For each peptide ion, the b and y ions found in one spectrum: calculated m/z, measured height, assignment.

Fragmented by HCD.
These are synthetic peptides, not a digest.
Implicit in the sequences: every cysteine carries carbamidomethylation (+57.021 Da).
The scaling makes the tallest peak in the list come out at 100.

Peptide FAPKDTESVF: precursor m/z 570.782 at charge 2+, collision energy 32
166.086 100 y(1)
219.113 24 b(2)
265.155 12 y(2)
316.166 2 b(3)
438.709 2 b(8)++
559.287 4 b(5)
660.335 6 b(6)
789.378 11 b(7)
876.410 34 b(8)
922.452 27 y(8)
975.478 13 b(9)
993.489 2 y(9)

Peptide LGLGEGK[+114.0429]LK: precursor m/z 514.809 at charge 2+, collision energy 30
147.113 7 y(1)
171.113 23 b(2)
260.197 4 y(2)
284.197 6 b(3)
341.218 1 b(4)
373.214 4 y(6)++
429.756 19 y(7)++
502.335 3 y(3)
559.356 28 y(4)
688.399 22 y(5)
745.420 100 y(6)
769.420 4 b(7)
858.504 24 y(7)
882.504 2 b(8)
915.526 52 y(8)

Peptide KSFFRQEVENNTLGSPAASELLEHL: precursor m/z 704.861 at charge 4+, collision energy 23
132.102 21 y(1)
269.161 13 y(2)
398.203 10 y(3)
420.727 8 y(7)++
456.245 4 y(8)++
494.244 15 b(12)+++
511.287 24 y(4)
531.939 7 b(13)+++
540.290 96 y(10)++
550.946 10 b(14)+++
579.957 12 b(15)+++
583.806 6 y(11)++
612.317 9 y(12)++
624.372 23 y(5)
635.987 15 b(17)+++
659.666 8 b(18)+++
690.339 19 b(11)++
740.863 35 b(12)++
753.414 17 y(6)
797.405 27 b(13)++
825.915 35 b(14)++
840.446 33 y(7)
869.431 100 b(15)++
911.483 24 y(8)
953.476 25 b(17)++
982.520 12 y(9)
988.995 16 b(18)++
1079.573 32 y(10)
1097.032 8 b(20)++
1223.627 8 y(12)

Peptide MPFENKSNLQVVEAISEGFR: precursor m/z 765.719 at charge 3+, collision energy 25
175.119 5 y(1)
229.101 5 b(2)
322.187 5 y(2)
374.178 3 b(6)++
376.169 8 b(3)
379.209 16 y(3)
504.261 5 y(9)++
505.212 5 b(4)
508.251 16 y(4)
531.258 3 b(9)++
595.283 100 y(5)
617.825 3 y(11)++
619.254 3 b(5)
644.821 82 b(11)++
694.356 39 b(12)++
708.367 53 y(6)
747.349 8 b(6)
758.877 32 b(13)++
779.405 66 y(7)
794.395 34 b(14)++
850.937 13 b(15)++
894.453 5 b(16)++
895.973 8 y(16)++
908.447 97 y(8)
948.424 5 b(8)
960.495 8 y(17)++
1007.516 74 y(9)
1034.029 16 y(18)++
1061.508 8 b(9)
1082.555 18 y(19)++
1106.584 34 y(10)
1189.567 8 b(10)
1234.643 5 y(11)
1288.635 8 b(11)

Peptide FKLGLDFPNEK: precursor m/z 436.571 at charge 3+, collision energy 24
147.113 2 y(1)
244.129 24 y(4)++
276.171 5 b(2)
317.663 9 y(5)++
337.697 13 b(6)++
389.255 1 b(3)
390.198 10 y(3)
411.231 2 b(7)++
446.276 3 b(4)
487.251 100 y(4)
516.779 1 b(9)++
559.360 5 b(5)
580.819 11 y(10)++
634.320 16 y(5)
674.387 40 b(6)
749.346 10 y(6)
821.456 4 b(7)
919.452 2 y(8)